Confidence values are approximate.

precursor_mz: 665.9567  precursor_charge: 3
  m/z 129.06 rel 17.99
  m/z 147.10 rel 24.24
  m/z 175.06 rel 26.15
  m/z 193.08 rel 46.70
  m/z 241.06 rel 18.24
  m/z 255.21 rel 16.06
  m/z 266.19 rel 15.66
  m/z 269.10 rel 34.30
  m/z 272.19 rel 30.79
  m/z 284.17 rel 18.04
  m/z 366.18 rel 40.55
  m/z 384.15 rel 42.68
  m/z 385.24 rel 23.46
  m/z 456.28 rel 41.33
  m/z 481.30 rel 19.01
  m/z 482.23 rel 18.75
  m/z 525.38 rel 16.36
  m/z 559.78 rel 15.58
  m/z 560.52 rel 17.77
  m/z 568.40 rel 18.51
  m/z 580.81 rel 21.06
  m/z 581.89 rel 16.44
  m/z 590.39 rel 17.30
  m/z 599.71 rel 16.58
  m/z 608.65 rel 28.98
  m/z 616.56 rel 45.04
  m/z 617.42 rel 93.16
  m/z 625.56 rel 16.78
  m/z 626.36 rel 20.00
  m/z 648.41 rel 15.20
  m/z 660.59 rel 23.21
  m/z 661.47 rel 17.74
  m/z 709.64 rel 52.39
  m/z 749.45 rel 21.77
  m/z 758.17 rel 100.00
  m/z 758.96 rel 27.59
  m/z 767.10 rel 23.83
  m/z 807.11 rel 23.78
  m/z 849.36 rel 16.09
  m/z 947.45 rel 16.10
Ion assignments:
175.06  y(1) +R
272.19  y(2) +P
456.28  y(4) +PS
807.11  y(14)^2+
269.10  b(2) +HM
384.15  b(3) +D
481.30  b(4) +P
255.21  y(2)-NH3
525.38  y(5)-H3PO4
568.40  y(9)-H2O^2+
749.45  y(13)-H2O^2+
366.18  b(3)-H2O
241.06  b(4)^2+ or a(2)
709.64  y(12)^2+ or y(13)-H3PO4^2+
758.17  y(13)^2+ or y(14)-H3PO4^2+
Matches:
1. HMDPPPAPMQDRS[Phospho]PSPR: good, 90%
2. HMDPPPAPMQDRSPS[Phospho]PR: speculative, 5%
These differ only in where the modification sits.
Monoisotopic mass: 1994.8492 Da
Precursor error: -0.5 ppm
Protein's organism: Mus musculus
Order not shown by the fragments: H1-M2, P5-S13, P14-S15

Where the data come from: Material from Mus musculus was analysed. Spectra were acquired on Orbitrap Fusion Lumos. Fragment masses are of low resolution, good to about 0.5 m/z.